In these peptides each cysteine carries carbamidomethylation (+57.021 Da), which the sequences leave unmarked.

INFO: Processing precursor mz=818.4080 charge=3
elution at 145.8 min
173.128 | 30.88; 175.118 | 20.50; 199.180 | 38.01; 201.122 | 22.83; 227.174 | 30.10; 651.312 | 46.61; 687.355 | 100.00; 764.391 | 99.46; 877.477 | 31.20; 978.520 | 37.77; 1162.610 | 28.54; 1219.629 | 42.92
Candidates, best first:
* VTLSCVGGMSLEGPSTLLCGSSLK 0.90
PTMs: only the fixed ones; Elemental formula: C102H177N27O36S3; Matched intensity: 77%; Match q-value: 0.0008
Fragment ions:
651.312 → y6
764.391 → y7
877.477 → y8
978.520 → y9
1162.610 → y11
1219.629 → y12
201.122 → b2
173.128 → a2
199.180 → int(LL-CO)
227.174 → int(LL)

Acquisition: Protease: trypsin. Instrument of acquisition: Q Exactive Plus.